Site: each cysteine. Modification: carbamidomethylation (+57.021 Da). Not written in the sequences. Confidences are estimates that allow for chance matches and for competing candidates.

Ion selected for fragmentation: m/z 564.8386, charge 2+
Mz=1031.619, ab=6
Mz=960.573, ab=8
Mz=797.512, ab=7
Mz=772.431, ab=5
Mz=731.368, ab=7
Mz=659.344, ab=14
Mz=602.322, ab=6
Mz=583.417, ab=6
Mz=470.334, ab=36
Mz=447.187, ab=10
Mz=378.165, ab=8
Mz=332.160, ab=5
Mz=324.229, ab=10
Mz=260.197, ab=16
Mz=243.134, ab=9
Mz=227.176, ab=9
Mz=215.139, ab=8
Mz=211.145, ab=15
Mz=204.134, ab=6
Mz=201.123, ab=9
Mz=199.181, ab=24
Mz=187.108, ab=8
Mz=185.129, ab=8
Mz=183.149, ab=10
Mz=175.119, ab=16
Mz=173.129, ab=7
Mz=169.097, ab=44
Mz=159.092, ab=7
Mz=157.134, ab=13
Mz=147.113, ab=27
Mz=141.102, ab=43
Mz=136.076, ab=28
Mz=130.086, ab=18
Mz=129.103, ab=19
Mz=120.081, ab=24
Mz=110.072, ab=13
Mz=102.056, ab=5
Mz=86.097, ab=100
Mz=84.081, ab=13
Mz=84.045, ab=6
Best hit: PAYDVLPILK
How sure: very high, 99%
Also possible: none
Modified residues: none
Error: +3.2 ppm
Intensity explained: 75%
Source protein: Poly [ADP-ribose] polymerase tankyrase (tank-1, Q9TXQ1)
Taxon: Caenorhabditis elegans
Order not fixed by the main ion series: P7-I8
Peak annotations: 86.097 [Imm-L/I], 169.097 [b2], 141.102 [a2], 470.334 [y4], 136.076 [Imm-Y], 147.113 [y1], 199.181 [IL-CO internal], 129.103 [y1-H2O], 130.086 [y1-NH3], 260.197 [y2], 211.145 [LP internal], 659.344 [b6], 84.081 [Imm-K-NH3], 183.149 [LP-CO internal], 447.187 [b4], 324.229 [LPI internal], 227.176 [IL internal], 378.165 [YDV internal], 960.573 [y8], 797.512 [y7], 1031.619 [y9], 583.417 [y5], 332.160 [b3]

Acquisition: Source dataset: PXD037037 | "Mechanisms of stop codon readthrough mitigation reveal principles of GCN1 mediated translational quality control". The study covers Caenorhabditis elegans and Homo sapiens. Proteolytic enzyme: trypsin. Setup: Q Exactive HF, HCD.